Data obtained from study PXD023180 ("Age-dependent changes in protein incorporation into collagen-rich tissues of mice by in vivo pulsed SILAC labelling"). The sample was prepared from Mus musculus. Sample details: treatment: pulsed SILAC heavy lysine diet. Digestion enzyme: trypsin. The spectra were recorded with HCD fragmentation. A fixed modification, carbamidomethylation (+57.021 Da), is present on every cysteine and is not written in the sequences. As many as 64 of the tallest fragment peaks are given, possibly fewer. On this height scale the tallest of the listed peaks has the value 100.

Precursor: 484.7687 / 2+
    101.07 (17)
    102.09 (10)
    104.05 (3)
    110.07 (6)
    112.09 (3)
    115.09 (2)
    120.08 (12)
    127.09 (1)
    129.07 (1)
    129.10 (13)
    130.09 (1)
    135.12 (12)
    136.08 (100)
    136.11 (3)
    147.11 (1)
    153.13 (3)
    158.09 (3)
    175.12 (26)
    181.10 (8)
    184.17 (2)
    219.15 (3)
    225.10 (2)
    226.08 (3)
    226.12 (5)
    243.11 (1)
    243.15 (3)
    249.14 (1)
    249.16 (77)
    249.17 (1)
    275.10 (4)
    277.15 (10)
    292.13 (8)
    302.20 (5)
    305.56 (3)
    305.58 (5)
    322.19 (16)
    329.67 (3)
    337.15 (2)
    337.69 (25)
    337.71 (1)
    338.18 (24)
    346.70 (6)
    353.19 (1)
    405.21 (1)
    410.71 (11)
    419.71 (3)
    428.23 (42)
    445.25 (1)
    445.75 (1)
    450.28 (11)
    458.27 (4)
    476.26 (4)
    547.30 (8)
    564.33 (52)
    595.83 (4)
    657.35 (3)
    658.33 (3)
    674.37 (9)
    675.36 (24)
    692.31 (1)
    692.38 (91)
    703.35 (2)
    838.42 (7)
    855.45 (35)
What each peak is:
y1 +R	175.12
y2 +F	322.19
y3 +K	450.28
y4 +N	564.33
y5 +Q	692.38
y5^2	346.70
y6 +Y	855.45
y6^2	428.23
b2 +LY	277.15
b3 +Q	405.21
y1-17	158.09
y4-17	547.30
y5-17	675.36
y5-17^2	338.18
y6-17	838.42
y6-17^2	419.71
a2	249.16
precursor-17^2	476.26
int QN	243.11
int NK	243.15
int YQ	292.13
imm Q	101.07
imm R-17	112.09
imm F	120.08
imm Y	136.08
Possible sequences:
1. LYQNKFR | firm
Modified residues: none; Chemical formula: C45H69N13O11; Precursor error: -1.1 ppm; Intensity explained: 77%; Backbone bonds with an ion: 6 of 6; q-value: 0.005; Protein: Collagen alpha-3(VI) chain (Col6a3, E9PWQ3); Organism: Mus musculus; Observed mass: 967.523 Da; Order not shown by the fragments: none